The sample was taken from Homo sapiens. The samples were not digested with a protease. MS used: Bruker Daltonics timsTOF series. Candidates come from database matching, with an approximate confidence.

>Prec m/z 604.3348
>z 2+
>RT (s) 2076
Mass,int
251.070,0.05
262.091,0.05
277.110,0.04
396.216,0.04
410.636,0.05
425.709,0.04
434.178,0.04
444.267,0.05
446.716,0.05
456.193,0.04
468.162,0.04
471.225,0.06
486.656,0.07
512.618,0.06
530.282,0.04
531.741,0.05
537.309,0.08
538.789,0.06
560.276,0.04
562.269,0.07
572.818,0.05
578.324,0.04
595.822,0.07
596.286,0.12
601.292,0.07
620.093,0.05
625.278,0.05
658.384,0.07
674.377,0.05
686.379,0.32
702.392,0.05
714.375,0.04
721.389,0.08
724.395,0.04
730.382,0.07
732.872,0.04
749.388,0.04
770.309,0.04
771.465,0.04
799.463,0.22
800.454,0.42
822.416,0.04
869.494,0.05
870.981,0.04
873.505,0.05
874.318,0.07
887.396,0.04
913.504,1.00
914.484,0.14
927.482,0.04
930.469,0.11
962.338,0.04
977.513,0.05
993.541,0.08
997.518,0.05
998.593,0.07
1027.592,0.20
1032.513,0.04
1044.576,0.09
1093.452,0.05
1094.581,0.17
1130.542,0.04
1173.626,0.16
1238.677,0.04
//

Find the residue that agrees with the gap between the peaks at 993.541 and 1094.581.
For a gap of 101.040, the match is threonine (T), with residue mass 101.048.

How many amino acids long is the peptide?
It has 10 residues.

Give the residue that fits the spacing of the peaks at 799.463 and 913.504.
A gap of 114.041 fits asparagine (N), residue mass 114.043.

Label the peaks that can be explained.
- b8, 913.504
- b6, 686.379
- b7, 799.463
- y9, 1094.581
- y8, 993.541
- precursor-NH3(2+), 595.822
- a6, 658.384
- y9-H2O(2+), 538.789
- a7, 771.465

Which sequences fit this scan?
ITERSVLNLY 0.99

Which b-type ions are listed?
b6, b7 and b8.

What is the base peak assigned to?
You are looking at b8 at m/z 913.504, which corresponds to the first 8 residues (ITERSVLN), charge 1+.